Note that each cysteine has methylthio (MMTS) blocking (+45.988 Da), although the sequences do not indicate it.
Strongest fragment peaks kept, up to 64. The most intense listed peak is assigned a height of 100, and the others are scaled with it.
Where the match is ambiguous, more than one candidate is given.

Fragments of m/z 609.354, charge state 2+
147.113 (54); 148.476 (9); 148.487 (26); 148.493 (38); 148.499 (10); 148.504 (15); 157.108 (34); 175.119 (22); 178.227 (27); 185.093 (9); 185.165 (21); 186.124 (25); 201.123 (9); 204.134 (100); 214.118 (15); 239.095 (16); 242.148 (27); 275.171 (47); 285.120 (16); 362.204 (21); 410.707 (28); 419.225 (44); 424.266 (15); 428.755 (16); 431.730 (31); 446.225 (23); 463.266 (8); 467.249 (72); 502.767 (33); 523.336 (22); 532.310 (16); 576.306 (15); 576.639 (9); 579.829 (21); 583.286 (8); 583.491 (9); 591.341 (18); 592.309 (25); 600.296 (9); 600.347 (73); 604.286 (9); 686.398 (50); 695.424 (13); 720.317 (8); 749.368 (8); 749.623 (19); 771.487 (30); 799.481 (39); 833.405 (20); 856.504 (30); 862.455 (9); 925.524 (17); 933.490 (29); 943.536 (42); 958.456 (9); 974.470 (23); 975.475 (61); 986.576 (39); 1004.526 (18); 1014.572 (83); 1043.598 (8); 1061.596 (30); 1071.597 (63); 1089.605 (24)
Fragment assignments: 204.134 = y2 | 1014.572 = b10 | 600.347 = precursor-H2O 2+ | 1071.597 = b11 | 147.113 = y1 | 686.398 = b6 | 275.171 = y3 | 419.225 = y5 | 943.536 = b9 | 986.576 = a10 | 799.481 = b7 | 1061.596 = y11 | 856.504 = b8 | 771.487 = a7 | 186.124 = y2-H2O | 523.336 = b5 | 362.204 = y4 | 925.524 = b9-H2O | 532.310 = y6 | 428.755 = b8 2+ | 424.266 = b4 | 463.266 = b9-H2O 2+ | 1043.598 = y11-H2O
Potential peptides:
1. RPAVVYIGSAGK: 99%
Modifications: none; Formula: C55H92N16O15; Bond coverage: 9 of 11; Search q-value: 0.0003; Organism: Mus musculus; Precursor neutral mass: 1216.693 Da

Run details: The sample was sourced from Mus musculus. Recorded for this sample: strain: TSGFP trophoblast stem cell line; material: trophoblast stem cells; genotype: Tbl1x-3xFlag overexpression; treatment: PD0325901; dose: 3 µM; extract: anti-FLAG co-immunoprecipitation of nuclear extract, on-bead digest; method: Orbitrap Fusion Lumos. The digesting enzyme was trypsin. These are HCD spectra.